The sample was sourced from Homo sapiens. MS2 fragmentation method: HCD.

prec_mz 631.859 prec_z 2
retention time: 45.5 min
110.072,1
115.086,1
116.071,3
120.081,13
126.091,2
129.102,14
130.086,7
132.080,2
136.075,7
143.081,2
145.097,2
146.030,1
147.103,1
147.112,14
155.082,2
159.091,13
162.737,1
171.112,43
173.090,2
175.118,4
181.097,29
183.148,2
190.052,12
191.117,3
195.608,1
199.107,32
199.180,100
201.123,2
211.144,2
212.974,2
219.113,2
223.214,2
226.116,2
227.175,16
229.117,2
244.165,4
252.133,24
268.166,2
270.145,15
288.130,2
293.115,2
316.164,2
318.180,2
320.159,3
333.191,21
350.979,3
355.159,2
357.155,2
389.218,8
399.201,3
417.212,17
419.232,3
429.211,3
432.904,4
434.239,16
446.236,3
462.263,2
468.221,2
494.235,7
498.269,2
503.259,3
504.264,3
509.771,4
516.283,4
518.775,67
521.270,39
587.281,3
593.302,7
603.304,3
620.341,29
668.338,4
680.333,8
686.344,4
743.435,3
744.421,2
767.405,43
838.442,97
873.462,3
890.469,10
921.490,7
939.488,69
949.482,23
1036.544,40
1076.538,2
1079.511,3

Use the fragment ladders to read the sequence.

Converting the precursor at m/z 631.859 (2+) to neutral mass gives 1261.703 Da.

y ladder from the C-terminus, baseline water + proton = 19.018:
y1 147.112: +128.094 = K
y2 333.191: +186.079 = W
y3 434.239: +101.048 = T
y4 521.270: +87.031 = S
y5 620.341: +99.071 = V
y6 767.405: +147.064 = F
y7 838.442: +71.037 = A
y8 939.488: +101.046 = T
y9 1036.544: +97.056 = P
Step from the last y ion to MH+: 226.17 = a gap consistent with L/I + L/I

Combined: [226.17]PTAFVSTWK. These steps give only the mass of each gap.

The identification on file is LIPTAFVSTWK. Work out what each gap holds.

Gap 226.17 -> LI (226.168)
Total: 1261.707 Da calculated, 1261.703 Da from the precursor.

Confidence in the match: very strong, 99%
What each peak is: imm(F) 120.081, y1-H2O 129.102, y1-NH3 130.086, TA-CO internal 145.097, y1 147.112, TA-H2O internal 155.082, imm(W) 159.091, PT-CO internal 171.112, TA internal 173.090, PT-H2O internal 181.097, IP-CO internal 183.148, AF-CO internal 191.117, PT internal 199.107, a2 199.180, IP internal 211.144, AF internal 219.113, b2 227.175, PTA-H2O internal 252.133, PTA internal 270.145, y2-NH3 316.164, AFV internal 318.180, TAF internal 320.159, y2 333.191, y3-NH3 417.212, y3 434.239, y4-H2O 503.259, y9-H2O^2 509.771, PTAFV internal 516.283, y9^2 518.775, y4 521.270, y5 620.341, y6 767.405, y7 838.442, y8 939.488, y9 1036.544